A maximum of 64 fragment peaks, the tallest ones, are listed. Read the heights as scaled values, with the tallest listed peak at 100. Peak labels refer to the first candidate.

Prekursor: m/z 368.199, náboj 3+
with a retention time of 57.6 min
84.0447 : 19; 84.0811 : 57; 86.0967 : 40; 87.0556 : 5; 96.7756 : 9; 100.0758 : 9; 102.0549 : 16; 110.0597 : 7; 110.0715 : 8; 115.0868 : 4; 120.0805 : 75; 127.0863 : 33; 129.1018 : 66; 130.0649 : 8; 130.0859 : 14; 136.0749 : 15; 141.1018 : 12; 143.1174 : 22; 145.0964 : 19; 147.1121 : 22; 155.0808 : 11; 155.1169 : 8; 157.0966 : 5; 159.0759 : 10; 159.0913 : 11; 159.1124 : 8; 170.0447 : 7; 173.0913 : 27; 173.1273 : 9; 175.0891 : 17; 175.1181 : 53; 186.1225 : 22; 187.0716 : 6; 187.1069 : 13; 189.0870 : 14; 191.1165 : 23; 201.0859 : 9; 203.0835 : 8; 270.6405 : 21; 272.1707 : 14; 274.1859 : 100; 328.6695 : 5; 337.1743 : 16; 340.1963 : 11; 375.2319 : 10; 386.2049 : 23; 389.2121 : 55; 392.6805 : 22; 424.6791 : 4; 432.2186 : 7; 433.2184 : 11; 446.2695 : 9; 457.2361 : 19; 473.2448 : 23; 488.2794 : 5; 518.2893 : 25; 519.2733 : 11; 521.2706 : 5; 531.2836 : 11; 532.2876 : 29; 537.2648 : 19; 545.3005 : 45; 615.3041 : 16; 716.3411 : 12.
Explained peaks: 175.1181 y1, 274.1859 y2, 389.2121 y3, 488.2794 y4, 545.3005 y5, 386.2049 b4, 457.2361 b5, 615.3041 b7, 127.0863 b3-H2O++, 270.6405 b6-H2O++, 84.0811 K-NH3 immonium
Putative IDs: {"KAADATGVDVR": "near certain, 99%"}
PTMs: none
Elemental formula: C45H79N15O17
Cleavages seen: 7 of 10
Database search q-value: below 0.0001
Residues whose order the peaks leave open: K1-D4

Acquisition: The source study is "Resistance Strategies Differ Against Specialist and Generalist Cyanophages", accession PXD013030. Conditions of this sample: organism: Synechococcus; treatment: cyanophage infection. Digestion protease: trypsin. MS/MS on Q Exactive, fragmentation by HCD.